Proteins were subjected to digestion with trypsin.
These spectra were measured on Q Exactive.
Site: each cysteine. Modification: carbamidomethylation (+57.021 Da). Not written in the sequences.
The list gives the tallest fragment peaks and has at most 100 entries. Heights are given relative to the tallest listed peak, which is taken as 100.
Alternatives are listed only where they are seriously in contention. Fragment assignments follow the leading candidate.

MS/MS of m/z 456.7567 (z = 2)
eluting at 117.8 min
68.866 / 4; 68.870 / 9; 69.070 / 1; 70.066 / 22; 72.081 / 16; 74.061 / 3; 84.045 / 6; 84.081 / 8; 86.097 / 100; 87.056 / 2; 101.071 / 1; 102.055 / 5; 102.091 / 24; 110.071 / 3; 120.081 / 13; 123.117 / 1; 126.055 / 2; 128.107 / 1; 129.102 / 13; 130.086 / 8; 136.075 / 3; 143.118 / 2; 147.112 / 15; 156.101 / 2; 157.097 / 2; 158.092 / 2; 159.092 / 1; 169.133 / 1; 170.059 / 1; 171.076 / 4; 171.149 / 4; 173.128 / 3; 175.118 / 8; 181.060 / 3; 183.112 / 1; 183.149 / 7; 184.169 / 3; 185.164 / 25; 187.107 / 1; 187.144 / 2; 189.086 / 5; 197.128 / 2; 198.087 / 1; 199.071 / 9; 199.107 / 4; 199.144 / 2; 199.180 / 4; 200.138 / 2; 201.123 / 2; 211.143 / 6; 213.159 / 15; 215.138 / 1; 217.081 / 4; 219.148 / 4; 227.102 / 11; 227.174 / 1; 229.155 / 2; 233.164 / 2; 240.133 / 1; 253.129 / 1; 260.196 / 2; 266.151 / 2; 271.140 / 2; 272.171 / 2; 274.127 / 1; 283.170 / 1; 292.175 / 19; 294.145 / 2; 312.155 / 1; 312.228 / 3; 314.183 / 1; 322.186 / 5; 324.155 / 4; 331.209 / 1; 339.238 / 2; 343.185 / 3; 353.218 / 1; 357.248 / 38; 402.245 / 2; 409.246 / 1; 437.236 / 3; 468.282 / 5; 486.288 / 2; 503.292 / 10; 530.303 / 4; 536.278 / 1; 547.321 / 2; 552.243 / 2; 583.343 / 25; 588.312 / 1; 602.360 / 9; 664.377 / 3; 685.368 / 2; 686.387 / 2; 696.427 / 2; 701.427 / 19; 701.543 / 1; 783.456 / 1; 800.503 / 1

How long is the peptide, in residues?
Its length is 8 residues.

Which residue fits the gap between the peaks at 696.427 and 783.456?
The difference is 87.029, which corresponds to serine (S), residue mass 87.032.

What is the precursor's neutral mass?
Subtract 1.00728 from the m/z and multiply the result by 2: 911.499 Da.

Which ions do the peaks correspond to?
70.066 (imm(P)), 84.045 (imm(E-H2O)), 84.081 (imm(K-NH3)), 86.097 (imm(L/I)), 102.055 (a1+), 129.102 (y1-H2O+), 130.086 (y1-NH3+), 147.112 (y1+), 173.128 (int SL-CO), 183.112 (int SL-H2O), 183.149 (int LP-CO), 189.086 (a2+), 199.071 (b2-H2O+), 199.107 (int PE-CO), 201.123 (int SL), 211.143 (int LP), 217.081 (b2+), 227.102 (int PE), 260.196 (y2+), 283.170 (y5-H2O++), 292.175 (y5++), 312.155 (b3-H2O+), 324.155 (int PEP), 339.238 (y3-H2O+), 357.248 (y3+), 437.236 (int LPEP), 468.282 (y4-H2O+), 486.288 (y4+), 583.343 (y5+), 696.427 (y6+), 783.456 (y7+)

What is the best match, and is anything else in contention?
ESLPEPIK
Posterior probability: 99%

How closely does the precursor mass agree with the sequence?
By calculation the m/z is 456.7555, which means an error of +2.7 ppm.

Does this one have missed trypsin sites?
No, none.

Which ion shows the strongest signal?
At m/z 86.097 the ion is imm(L/I), which denotes the immonium ion of leucine or isoleucine.